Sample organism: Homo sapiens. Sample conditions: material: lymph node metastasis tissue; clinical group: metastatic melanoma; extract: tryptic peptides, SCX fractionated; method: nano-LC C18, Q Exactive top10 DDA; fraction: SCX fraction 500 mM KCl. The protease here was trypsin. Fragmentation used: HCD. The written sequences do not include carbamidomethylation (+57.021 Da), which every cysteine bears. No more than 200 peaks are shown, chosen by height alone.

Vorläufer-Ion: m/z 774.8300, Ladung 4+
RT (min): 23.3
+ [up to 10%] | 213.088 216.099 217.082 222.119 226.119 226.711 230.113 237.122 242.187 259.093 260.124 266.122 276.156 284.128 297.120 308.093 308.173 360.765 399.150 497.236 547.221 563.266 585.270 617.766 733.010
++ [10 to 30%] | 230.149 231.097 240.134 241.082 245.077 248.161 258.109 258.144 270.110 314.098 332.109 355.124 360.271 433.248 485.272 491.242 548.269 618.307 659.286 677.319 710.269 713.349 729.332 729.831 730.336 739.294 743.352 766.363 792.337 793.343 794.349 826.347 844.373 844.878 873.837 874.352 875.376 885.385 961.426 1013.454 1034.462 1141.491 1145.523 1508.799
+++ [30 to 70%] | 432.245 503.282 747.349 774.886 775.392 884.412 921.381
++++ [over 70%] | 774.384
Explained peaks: 230.149 y(2)-H2O | 248.161 y(2) | 314.098 b(3)-H2O | 332.109 b(3) | 432.245 y(4) | 433.248 y(4) 13C | 485.272 y(5)-H2O | 503.282 y(5) | 547.221 internal KEEC | 618.307 y(6) | 729.332 y(13)^2+ | 729.831 y(13)^2+ 13C | 730.336 y(13)^2+ 13C2 | 747.349 y(7) | 844.373 y(15)^2+ | 844.878 y(15)^2+ 13C | 884.412 y(8) | 1013.454 y(9)
Candidate: SDEENLKEECSSTESTQQEHEDAPSTK at M+1
Conf.: good, 85%
Runners-up: SDEEN[Deamidated]LKEECSSTESTQQEHEDAPSTK (speculative, 5%)
Modifications: only the fixed ones
Molecular formula: C121H191N35O58S
Monoisotopic mass: 3094.2793 Da
Share of listed intensity explained: 30%
Bonds covered: 10 of 26
From protein: Pleckstrin homology-like domain family B member 1 (PHLDB1, Q86UU1)
Stretches of unproven order: S1-E3, E4-S12, T13-E14, S15-Q18, P24-S25, T26-K27